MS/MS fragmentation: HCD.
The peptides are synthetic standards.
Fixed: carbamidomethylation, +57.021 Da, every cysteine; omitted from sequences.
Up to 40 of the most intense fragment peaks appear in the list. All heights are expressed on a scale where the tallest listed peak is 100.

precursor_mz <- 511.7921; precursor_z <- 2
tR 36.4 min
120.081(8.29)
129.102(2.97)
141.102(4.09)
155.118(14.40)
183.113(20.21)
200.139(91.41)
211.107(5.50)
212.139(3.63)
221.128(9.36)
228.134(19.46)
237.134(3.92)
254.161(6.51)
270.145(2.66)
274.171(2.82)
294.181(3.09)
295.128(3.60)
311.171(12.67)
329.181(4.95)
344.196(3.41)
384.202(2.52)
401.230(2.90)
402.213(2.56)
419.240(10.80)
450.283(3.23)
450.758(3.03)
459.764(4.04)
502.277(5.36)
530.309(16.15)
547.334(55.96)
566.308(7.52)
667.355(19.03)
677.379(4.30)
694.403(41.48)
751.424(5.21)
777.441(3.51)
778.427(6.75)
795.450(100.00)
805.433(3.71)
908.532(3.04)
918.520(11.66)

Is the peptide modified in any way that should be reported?
No, there is none to report.

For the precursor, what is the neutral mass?
M = (m/z − 1.00728) × 2 = 1021.570 Da.

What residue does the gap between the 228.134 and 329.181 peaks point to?
The separation is 101.047, consistent with threonine (T) at residue mass 101.048.

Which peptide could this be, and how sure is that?
1. NLTFPRFK [99%]

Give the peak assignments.
F immonium (120.08), y1-H2O (129.10), a2 (200.14), b2-NH3 (211.11), b2 (228.13), internal PR (254.16), y4++ (274.17), y2 (294.18), b3-H2O (311.17), b3 (329.18), internal FPR (401.23), y3 (450.28), internal TFPR (502.28), y4-NH3 (530.31), y4 (547.33), y5-NH3 (677.38), y5 (694.40), y6-H2O (777.44), y6-NH3 (778.43), y6 (795.45), y7 (908.53)